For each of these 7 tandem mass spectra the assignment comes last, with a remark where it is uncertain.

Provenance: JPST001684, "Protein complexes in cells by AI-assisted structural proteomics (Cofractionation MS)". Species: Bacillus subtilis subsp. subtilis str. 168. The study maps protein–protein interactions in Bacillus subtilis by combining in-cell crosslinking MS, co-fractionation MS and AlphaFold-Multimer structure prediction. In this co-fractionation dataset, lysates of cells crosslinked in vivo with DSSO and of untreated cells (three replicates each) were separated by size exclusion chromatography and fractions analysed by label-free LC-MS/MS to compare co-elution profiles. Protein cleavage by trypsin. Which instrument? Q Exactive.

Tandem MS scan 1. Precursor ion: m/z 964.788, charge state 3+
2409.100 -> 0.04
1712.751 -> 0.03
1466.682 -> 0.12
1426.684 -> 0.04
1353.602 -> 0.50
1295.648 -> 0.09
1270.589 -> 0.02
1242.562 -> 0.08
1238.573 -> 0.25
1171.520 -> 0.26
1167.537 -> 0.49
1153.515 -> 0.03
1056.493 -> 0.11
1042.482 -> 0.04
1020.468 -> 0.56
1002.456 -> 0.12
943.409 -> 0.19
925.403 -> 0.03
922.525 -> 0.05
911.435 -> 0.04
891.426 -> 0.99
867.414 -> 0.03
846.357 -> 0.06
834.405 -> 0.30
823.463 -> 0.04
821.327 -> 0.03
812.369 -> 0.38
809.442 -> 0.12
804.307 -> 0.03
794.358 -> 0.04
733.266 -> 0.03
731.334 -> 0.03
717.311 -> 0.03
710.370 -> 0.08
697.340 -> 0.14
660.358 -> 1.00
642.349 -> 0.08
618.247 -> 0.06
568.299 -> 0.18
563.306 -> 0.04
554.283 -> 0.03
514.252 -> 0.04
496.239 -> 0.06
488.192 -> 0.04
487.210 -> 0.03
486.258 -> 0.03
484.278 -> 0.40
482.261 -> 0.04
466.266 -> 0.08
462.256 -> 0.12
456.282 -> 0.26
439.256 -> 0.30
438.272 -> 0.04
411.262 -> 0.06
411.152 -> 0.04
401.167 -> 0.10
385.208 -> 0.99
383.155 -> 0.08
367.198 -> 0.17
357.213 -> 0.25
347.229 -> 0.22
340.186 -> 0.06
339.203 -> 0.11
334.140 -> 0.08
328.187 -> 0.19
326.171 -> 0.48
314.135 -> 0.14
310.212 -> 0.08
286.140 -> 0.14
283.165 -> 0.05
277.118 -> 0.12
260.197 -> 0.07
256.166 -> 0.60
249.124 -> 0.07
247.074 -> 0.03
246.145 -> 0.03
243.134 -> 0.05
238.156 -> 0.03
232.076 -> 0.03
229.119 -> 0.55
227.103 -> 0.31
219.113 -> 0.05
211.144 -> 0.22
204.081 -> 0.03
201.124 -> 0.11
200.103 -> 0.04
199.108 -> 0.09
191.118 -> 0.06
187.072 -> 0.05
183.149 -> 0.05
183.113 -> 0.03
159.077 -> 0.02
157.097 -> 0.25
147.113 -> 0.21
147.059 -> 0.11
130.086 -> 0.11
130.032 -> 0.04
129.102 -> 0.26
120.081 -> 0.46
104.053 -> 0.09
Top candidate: GVVEVPEVLEEDMIDAFEGC[+71.0371]PTDSIK (high)
Annotated peaks: 104.053 = immonium M, 120.081 = immonium F, 129.102 = a2, 130.086 = y1-NH3, 147.113 = y1, 157.097 = b2, 159.077 = internal-DA-CO, 183.113 = internal-SI-H2O, 187.072 = internal-DA, 191.118 = internal-AF-CO, 199.108 = internal-PT, 201.124 = internal-SI, 204.081 = internal-GC[+71.0371]-CO, 219.113 = internal-AF, 227.103 = internal-PE, 229.119 = internal-VE, 232.076 = internal-GC[+71.0371], 238.156 = b3-H2O, 243.134 = internal-LE, 247.074 = internal-DM, 249.124 = internal-FE-CO, 256.166 = b3, 260.197 = y2, 277.118 = internal-FE, 314.135 = internal-PTD, 326.171 = internal-EVP, 328.187 = internal-VVE, 334.140 = internal-DAF, 347.229 = y3, 357.213 = a4, 367.198 = b4-H2O, 385.208 = b4, 401.167 = internal-PTDS, 439.256 = internal-PEVL, 456.282 = a5, 462.256 = y4, 466.266 = b5-H2O, 484.278 = b5, 514.252 = internal-PTDSI, 563.306 = y5, 568.299 = internal-PEVLE, 642.349 = y6-H2O, 660.358 = y6, 697.340 = internal-PEVLEE, 710.370 = b7, 809.442 = b8, 834.405 = y7, 891.426 = y8, 922.525 = b9, 1002.456 = y9-H2O, 1020.468 = y9, 1167.537 = y10, 1238.573 = y11, 1295.648 = b12, 1353.602 = y12, 1426.684 = b13, 1466.682 = y13, 1712.751 = y15, 2409.100 = y21

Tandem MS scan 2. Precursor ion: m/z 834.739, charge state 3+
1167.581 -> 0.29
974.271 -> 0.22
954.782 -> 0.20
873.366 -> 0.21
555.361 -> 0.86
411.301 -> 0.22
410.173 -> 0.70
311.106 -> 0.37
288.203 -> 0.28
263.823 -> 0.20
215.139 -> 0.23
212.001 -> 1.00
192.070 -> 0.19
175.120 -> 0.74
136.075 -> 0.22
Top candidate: M(+15.99)YVLQQLEDAQTSYNM(+15.99)PAVLR (high)
Annotated peaks: 136.075 = immonium Y, 175.120 = y1, 288.203 = y2, 311.106 = b2, 410.173 = b3, 555.361 = y5, 1167.581 = y10

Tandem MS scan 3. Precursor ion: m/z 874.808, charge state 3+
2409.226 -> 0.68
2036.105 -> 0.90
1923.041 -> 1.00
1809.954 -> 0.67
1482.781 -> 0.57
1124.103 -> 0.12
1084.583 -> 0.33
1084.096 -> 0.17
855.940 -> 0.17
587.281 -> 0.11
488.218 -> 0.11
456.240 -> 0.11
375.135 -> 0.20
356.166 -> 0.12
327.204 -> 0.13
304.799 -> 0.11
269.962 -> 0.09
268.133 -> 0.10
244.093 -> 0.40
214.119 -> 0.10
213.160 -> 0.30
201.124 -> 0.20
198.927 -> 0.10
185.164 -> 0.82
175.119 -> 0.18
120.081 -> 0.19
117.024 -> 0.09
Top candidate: LVNEMILVLDFGSQYNQLITRR (high)
Annotated peaks: 120.081 = immonium F, 175.119 = y1, 185.164 = a2, 213.160 = b2, 214.119 = internal-VN, 244.093 = internal-NE, 327.204 = b3, 375.135 = internal-NEM, 456.240 = b4, 488.218 = internal-NEMI, 587.281 = b5, 855.940 = y14++, 1084.096 = y18++, 1482.781 = y12, 1809.954 = y15, 1923.041 = y16, 2036.105 = y17

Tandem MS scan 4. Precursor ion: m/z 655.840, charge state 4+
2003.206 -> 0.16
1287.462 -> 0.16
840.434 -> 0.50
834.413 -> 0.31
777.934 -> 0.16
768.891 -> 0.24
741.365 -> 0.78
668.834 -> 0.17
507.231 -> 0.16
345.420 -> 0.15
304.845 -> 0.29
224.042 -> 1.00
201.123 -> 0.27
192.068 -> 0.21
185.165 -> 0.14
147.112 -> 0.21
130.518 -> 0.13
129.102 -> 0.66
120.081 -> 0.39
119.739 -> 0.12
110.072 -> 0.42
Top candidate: MGRPAVEVIMTVLHAGGKFDGSGYK (high)
Annotated peaks: 110.072 = immonium H, 120.081 = immonium F, 129.102 = y1-H2O, 147.112 = y1, 201.123 = internal-TV, 668.834 = y13++, 741.365 = b7, 768.891 = y15++, 834.413 = y16++, 840.434 = b8

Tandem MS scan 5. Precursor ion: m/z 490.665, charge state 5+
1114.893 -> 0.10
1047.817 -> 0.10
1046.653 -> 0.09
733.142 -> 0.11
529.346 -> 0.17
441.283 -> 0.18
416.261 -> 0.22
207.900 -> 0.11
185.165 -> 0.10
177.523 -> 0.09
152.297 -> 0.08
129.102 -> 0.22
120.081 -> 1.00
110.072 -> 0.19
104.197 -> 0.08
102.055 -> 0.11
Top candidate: KAQLIDVREPNEFEGGHILGAR (low)
Annotated peaks: 102.055 = immonium E, 110.072 = immonium H, 120.081 = immonium F, 416.261 = y4, 441.283 = b4, 529.346 = y5

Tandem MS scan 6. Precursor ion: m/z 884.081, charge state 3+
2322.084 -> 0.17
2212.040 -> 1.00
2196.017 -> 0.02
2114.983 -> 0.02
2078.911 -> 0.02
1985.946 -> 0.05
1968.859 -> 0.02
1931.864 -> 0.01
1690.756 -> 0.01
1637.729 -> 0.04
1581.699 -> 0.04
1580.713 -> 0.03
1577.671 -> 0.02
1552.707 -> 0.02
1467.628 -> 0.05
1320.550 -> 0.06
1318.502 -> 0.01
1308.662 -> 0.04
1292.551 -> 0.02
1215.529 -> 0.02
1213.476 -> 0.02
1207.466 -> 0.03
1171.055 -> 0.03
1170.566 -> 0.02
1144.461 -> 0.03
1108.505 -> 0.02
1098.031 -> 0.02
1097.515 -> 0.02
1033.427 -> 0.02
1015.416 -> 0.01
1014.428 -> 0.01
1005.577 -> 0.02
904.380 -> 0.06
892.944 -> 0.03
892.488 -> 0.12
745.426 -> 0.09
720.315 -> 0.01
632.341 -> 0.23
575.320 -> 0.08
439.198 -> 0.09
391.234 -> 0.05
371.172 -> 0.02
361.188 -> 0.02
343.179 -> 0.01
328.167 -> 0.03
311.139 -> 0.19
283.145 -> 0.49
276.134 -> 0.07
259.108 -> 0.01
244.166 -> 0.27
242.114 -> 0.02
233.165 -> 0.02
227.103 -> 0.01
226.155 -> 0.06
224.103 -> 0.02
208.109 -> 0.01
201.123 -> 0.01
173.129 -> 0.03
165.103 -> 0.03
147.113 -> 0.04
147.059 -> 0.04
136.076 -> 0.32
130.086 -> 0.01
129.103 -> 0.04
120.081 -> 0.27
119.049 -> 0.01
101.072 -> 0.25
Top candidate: YFQPESDRFGDEC[+71.0371]LFIGPSFPK (high)
Annotated peaks: 101.072 = immonium Q, 120.081 = immonium F, 129.103 = y1-H2O, 130.086 = y1-NH3, 136.076 = immonium Y, 147.113 = y1, 224.103 = internal-GPS-H2O, 226.155 = y2-H2O, 227.103 = internal-PE, 242.114 = internal-GPS, 244.166 = y2, 276.134 = internal-FQ, 283.145 = a2, 311.139 = b2, 391.234 = y3, 439.198 = b3, 575.320 = y5, 632.341 = y6, 745.426 = y7, 892.488 = y8, 1005.577 = y9, 1097.515 = y19-H2O++, 1308.662 = y11, 1985.946 = y17, 2114.983 = y18, 2212.040 = y19, 2322.084 = y20-H2O

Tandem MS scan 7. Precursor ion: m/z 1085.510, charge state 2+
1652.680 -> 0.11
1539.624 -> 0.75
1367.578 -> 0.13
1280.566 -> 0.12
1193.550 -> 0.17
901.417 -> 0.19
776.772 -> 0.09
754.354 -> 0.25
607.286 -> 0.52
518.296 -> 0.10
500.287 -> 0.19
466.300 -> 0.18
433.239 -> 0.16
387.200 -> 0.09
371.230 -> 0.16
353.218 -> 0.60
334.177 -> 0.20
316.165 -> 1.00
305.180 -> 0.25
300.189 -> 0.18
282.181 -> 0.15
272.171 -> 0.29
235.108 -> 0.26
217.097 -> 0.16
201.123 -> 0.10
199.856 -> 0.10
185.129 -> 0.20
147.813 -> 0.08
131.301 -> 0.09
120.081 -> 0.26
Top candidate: FSVLALGDSSYEFFC[+71.0371]QTGK (high)
Annotated peaks: 120.081 = immonium F, 185.129 = internal-LA, 217.097 = b2-H2O, 235.108 = b2, 282.181 = internal-SVL-H2O, 300.189 = internal-SVL, 305.180 = y3, 316.165 = b3-H2O, 334.177 = b3, 371.230 = internal-SVLA, 433.239 = y4, 500.287 = b5-H2O, 518.296 = b5, 607.286 = y5, 754.354 = y6, 901.417 = y7, 1193.550 = y9, 1280.566 = y10, 1367.578 = y11, 1539.624 = y13